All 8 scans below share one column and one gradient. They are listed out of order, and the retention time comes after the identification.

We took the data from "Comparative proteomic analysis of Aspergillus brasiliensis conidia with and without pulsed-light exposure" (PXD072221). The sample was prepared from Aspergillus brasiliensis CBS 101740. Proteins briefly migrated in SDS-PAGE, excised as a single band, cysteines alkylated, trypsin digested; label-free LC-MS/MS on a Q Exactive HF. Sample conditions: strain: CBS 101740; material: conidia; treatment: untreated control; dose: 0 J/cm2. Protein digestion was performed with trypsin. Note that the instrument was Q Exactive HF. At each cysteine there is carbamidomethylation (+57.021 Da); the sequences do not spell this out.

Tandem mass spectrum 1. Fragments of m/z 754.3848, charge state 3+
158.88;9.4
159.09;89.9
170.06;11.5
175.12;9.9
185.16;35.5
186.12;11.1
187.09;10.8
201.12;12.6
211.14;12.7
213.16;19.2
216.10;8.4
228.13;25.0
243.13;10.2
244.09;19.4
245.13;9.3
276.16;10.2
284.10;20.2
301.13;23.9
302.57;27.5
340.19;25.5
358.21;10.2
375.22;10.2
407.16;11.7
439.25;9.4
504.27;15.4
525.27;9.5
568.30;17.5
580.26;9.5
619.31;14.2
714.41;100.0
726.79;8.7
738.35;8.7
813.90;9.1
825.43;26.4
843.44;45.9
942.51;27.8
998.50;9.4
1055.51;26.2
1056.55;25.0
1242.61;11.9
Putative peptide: VINEYAESIWNVEPLEVEK, probability 99%
Labelled peaks: {"159.09": "imm. W", "185.16": "a2", "201.12": "SI internal", "211.14": "PL internal", "213.16": "b2", "216.10": "NE-CO internal", "228.13": "IN internal", "243.13": "LE internal", "244.09": "NE internal", "276.16": "y2", "301.13": "WN internal", "340.19": "EPL internal", "375.22": "y3", "439.25": "VEPL internal", "504.27": "y4", "568.30": "PLEVE internal", "619.31": "b5", "714.41": "y6", "825.43": "y7-H2O", "843.44": "y7", "942.51": "y8", "1056.55": "y9", "1242.61": "y10"}
Eluted at 80.3 min

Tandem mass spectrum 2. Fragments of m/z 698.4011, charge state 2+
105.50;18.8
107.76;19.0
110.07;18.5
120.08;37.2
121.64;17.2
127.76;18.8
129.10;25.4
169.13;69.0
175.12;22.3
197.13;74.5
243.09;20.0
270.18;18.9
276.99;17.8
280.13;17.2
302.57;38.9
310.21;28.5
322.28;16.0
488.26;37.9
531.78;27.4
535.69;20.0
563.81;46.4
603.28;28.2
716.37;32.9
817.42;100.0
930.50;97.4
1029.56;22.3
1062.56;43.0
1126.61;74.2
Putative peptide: LGVPVITLDQQGR, probability 99%
Labelled peaks: {"169.13": "VP-CO internal", "175.12": "y1", "197.13": "VP internal", "270.18": "b3", "310.21": "PVI internal", "488.26": "y4", "563.81": "y10 2+", "603.28": "y5", "716.37": "y6", "817.42": "y7", "930.50": "y8", "1029.56": "y9", "1126.61": "y10"}
Eluted at 61.4 min

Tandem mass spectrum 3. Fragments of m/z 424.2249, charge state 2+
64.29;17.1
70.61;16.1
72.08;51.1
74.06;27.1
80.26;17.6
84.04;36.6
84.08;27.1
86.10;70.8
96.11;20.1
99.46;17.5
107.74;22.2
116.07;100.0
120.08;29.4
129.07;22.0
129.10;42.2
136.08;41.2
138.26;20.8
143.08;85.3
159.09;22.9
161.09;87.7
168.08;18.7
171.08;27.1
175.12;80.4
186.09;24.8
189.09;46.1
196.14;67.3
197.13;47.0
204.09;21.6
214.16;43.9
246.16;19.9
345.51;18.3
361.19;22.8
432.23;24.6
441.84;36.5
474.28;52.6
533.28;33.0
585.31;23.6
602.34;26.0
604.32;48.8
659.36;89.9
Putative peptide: STGQLWR, probability 99%
Labelled peaks: {"74.06": "imm. T", "84.04": "imm. Q-NH3", "86.10": "imm. L/I", "159.09": "imm. W", "161.09": "a2", "171.08": "b2-H2O", "175.12": "y1", "189.09": "b2", "361.19": "y2", "474.28": "y3", "585.31": "y4-NH3", "602.34": "y4", "659.36": "y5"}
Eluted at 25.1 min

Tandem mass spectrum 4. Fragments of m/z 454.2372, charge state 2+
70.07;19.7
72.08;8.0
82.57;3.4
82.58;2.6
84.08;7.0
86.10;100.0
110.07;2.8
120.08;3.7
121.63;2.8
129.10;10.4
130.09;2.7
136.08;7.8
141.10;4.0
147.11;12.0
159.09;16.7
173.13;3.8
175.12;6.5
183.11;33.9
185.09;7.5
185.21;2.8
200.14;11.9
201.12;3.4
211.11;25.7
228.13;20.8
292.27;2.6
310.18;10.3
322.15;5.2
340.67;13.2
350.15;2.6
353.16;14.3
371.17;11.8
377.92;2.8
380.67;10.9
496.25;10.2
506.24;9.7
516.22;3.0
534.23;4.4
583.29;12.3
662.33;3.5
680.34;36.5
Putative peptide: LNPSWYK, probability 99%
Labelled peaks: {"70.07": "imm. P", "84.08": "imm. K-NH3", "86.10": "imm. L/I", "129.10": "y1-H2O", "130.09": "y1-NH3", "136.08": "imm. Y", "147.11": "y1", "159.09": "imm. W", "185.09": "PS internal", "200.14": "a2", "211.11": "b2-NH3", "228.13": "b2", "310.18": "y2", "322.15": "WY-CO internal", "340.67": "y5 2+", "350.15": "WY internal", "353.16": "PSW-H2O internal", "371.17": "PSW internal", "496.25": "y3", "534.23": "PSWY internal", "583.29": "y4", "662.33": "y5-H2O", "680.34": "y5"}
Eluted at 32.0 min

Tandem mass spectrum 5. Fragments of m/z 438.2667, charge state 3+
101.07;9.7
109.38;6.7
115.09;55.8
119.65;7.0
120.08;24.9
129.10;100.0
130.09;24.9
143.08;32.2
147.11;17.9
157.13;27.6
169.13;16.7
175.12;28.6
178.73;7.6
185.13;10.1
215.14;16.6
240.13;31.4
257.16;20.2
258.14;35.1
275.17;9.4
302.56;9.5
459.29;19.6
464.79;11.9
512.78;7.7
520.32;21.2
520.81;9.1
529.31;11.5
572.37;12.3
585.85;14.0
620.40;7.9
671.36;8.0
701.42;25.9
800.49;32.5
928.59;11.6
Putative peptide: AAIEKVELAIQK, probability 99%
Labelled peaks: {"101.07": "imm. Q", "115.09": "a2", "129.10": "y1-H2O", "130.09": "y1-NH3", "143.08": "b2", "147.11": "y1", "157.13": "AI-CO internal", "185.13": "AI internal", "257.16": "y2-H2O", "258.14": "y2-NH3", "275.17": "y2", "459.29": "y4", "464.79": "y8 2+", "520.32": "y9-H2O 2+", "520.81": "y9-NH3 2+", "529.31": "y9 2+", "572.37": "y5", "585.85": "y10 2+", "701.42": "y6", "800.49": "y7", "928.59": "y8"}
Eluted at 36.3 min

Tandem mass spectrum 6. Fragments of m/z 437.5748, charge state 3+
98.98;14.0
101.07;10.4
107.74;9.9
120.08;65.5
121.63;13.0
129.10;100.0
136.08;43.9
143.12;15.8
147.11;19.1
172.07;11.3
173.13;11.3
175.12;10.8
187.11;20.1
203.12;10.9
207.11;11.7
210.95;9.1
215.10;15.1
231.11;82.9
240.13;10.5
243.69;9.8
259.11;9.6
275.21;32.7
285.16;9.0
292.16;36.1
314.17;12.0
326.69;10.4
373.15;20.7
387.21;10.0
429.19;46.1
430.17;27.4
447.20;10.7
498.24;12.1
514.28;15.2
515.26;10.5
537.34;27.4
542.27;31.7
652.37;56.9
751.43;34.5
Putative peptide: QFNGLVDVYKK, probability 99%
Labelled peaks: {"101.07": "a1", "120.08": "imm. F", "129.10": "y1-H2O", "136.08": "imm. Y", "147.11": "y1", "172.07": "NG internal", "187.11": "VD-CO internal", "215.10": "VD internal", "259.11": "b2-NH3", "275.21": "y2", "285.16": "NGL internal", "292.16": "YK internal", "314.17": "VDV internal", "326.69": "y5 2+", "373.15": "b3-NH3", "429.19": "b4-H2O", "430.17": "b4-NH3", "447.20": "b4", "537.34": "y4", "542.27": "b5-H2O", "652.37": "y5", "751.43": "y6"}
Eluted at 37.6 min

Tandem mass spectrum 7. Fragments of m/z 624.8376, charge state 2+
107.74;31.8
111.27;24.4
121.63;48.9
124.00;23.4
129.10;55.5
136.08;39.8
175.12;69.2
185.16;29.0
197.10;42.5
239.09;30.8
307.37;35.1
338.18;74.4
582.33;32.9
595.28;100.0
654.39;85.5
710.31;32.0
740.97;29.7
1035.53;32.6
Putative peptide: GRLVIDQEYR, probability 99%
Labelled peaks: {"136.08": "imm. Y", "175.12": "y1", "197.10": "b2-NH3", "338.18": "y2", "595.28": "y4", "654.39": "b6", "710.31": "y5", "1035.53": "y8"}
Eluted at 25.3 min

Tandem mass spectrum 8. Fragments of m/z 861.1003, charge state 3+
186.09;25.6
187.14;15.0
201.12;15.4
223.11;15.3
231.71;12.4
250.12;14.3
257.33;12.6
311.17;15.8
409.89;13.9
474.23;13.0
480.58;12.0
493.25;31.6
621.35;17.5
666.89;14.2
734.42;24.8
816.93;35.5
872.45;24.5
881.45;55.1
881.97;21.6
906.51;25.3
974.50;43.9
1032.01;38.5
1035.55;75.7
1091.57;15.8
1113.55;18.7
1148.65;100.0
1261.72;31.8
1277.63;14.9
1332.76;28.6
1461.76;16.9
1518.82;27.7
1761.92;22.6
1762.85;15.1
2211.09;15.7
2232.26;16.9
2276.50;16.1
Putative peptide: AVANYDSVENGEAIIETAIKNFGR, probability 99%
Labelled peaks: {"186.09": "AN internal", "311.17": "y5 2+", "493.25": "y4", "621.35": "y5", "666.89": "y12 2+", "734.42": "y6", "816.93": "y15 2+", "872.45": "y16-H2O 2+", "881.45": "y16 2+", "906.51": "y8", "974.50": "y18 2+", "1032.01": "y19 2+", "1035.55": "y9", "1113.55": "y20 2+", "1148.65": "y10", "1261.72": "y11", "1332.76": "y12", "1518.82": "y14", "1761.92": "y16"}
Eluted at 83.5 min